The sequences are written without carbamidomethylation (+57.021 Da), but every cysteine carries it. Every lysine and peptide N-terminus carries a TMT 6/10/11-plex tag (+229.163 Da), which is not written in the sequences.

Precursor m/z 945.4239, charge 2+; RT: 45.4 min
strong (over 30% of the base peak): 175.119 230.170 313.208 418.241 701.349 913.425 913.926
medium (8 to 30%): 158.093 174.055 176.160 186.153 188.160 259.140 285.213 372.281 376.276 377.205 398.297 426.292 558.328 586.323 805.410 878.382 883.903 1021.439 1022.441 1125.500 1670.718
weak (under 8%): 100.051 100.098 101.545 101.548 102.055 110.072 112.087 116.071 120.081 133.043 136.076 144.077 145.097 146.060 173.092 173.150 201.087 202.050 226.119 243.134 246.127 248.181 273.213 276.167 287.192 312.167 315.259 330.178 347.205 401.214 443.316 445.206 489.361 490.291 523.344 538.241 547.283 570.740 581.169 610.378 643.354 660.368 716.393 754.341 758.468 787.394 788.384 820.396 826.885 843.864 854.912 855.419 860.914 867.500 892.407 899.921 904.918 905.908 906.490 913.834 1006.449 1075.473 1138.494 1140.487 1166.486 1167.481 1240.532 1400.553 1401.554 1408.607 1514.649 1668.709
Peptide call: M[Oxidation]LCDSW[Dioxidation]CIEAATR - fairly confident, 90%
Mods: oxidation on M1 and dioxidation on W6
Formula: C74[13C]4H125N20[15N]O27S3
Calculated mass: 1888.8320 Da
Precursor mass error: +0.6 ppm
Matched intensity: 60%
Bonds covered: 11 of 12
Protein's organism: Mus musculus
Order not shown by the fragments: S5-W6
Fragment assignments:
ion	m/z
E immonium	102.055
R-NH3 immonium	112.087
C(cam) immonium	133.043
y1-NH3	158.093
y1	175.119
cleaved tag	230.170
y2-NH3	259.140
y2	276.167
y3-NH3	330.178
y3	347.205
b1	377.205
y4-NH3	401.214
y4	418.241
b2-CH4SO	426.292
b2	490.291
y5	547.283
int CDSW[Dioxidation]	581.169
b3-CH4SO	586.323
y6	660.368
b4-CH4SO	701.349
b5-CH4SO	788.384
y7	820.396
p-CH4SO^2+	913.425
p-CH4SO^2+ 13C	913.926
b6-CH4SO	1006.449
y8-NH3	1021.439
y8-NH3 13C	1022.441
y9	1125.500
b7-CH4SO	1166.486
b7-CH4SO 13C	1167.481
y10	1240.532
y11	1400.553
b9-CH4SO	1408.607

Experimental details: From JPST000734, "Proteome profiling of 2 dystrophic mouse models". Material from Mus musculus was analysed. Digest: trypsin. Instrument: Q Exactive (fragmentation by HCD).